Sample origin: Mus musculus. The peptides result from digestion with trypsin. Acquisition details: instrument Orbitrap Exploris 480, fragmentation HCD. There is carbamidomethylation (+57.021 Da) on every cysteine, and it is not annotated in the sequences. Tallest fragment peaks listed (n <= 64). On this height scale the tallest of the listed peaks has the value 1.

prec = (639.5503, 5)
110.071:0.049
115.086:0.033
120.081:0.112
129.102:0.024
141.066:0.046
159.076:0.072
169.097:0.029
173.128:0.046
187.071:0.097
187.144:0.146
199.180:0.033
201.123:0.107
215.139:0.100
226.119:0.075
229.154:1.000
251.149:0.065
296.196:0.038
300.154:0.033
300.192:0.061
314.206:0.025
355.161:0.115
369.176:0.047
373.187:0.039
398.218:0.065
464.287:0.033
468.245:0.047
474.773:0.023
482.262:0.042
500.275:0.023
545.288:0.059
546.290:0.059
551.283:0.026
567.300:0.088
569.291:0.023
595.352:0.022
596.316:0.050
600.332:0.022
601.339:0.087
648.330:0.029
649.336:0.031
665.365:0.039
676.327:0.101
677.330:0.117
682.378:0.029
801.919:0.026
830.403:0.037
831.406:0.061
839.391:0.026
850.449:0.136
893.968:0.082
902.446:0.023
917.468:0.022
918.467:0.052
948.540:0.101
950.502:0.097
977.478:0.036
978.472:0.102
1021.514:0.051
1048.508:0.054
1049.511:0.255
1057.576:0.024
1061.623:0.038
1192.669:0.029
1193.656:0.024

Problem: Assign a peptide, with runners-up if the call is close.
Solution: GELSIIPQEITLLSPCLHMLPHLHFGLK
Probability correct: 99%

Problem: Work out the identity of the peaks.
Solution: y4 = 464.287 | y5 = 601.339 | y5+++ = 201.123 | y8 = 948.540 | y8++ = 474.773 | y9 = 1061.623 | y10 = 1192.669 | y11++ = 665.365 | y13++ = 801.919 | y14++ = 850.449 | y14+++ = 567.300 | y15++ = 893.968 | y15+++ = 596.316 | y16++ = 950.502 | y18++ = 1057.576 | b2 = 187.071 | b3 = 300.154 | b5 = 500.275 | y1-H2O = 129.102 | y3-NH3 = 300.192 | b4-H2O = 369.176 | b5-H2O = 482.262 | b6-H2O = 595.352 | a2 = 159.076 | int LSI-H2O = 296.196 | int LSI = 314.206 | int PQE = 355.161 | int LHF = 398.218 | int IPQE = 468.245 | int PQEIT = 569.291 | int PQEITL = 682.378 | immonium H = 110.071 | immonium F = 120.081

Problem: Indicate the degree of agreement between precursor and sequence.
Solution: The expected m/z is 639.5511, making the error -1.3 ppm.

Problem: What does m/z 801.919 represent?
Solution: m/z 801.919 is y13++: the last 13 residues (CLHMLPHLHFGLK), charge 2+.